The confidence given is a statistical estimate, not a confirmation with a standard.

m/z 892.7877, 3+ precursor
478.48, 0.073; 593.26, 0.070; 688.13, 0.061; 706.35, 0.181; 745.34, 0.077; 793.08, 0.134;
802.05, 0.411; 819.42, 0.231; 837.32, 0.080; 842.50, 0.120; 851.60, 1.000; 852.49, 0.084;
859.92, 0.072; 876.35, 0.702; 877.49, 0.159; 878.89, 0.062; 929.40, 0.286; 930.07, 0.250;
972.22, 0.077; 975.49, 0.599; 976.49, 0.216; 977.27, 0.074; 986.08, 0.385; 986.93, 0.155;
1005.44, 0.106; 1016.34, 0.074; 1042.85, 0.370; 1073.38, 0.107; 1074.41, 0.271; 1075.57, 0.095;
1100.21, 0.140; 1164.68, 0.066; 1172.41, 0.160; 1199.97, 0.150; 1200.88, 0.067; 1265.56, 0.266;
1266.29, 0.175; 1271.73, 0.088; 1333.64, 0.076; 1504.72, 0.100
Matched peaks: b16++ 851.60, y8 876.35, y9 975.49, b15++ 802.05, b19++ 986.08, b20++ 1042.85, b18++ 929.40, y10 1074.41, b24++ 1265.56, y7 819.42, y9 isotope 976.49, y6 706.35, b11 1172.41, y8 isotope 877.49, b23++ 1199.97, b21++ 1100.21, b16-H2O++ 842.50, b10 1073.38, y14 1504.72, y10 isotope 1075.57, b14++ 745.34, y19++ 1016.34, y5 593.26, b22++ 1164.68
Best match: AKEAMDKGELVSDDLVVGIIDEAMK
Estimated confidence: very high
Could also be: nothing close
Modified residues: none
Formula: C114H194N28O41S2
Monoisotopic mass: 2675.3398 Da
Precursor neutral mass: 2675.341 Da
Residues whose order the peaks leave open: A1-D6, K7-L10, S12-D14

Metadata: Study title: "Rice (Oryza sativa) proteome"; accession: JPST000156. This sample is of Oryza sativa origin. Experimental condition: material: undifferentiated cultured cells; extract: tryptic digest. Cleaved with trypsin. Measured on LTQ Orbitrap. Fragment tolerance: 0.5 m/z.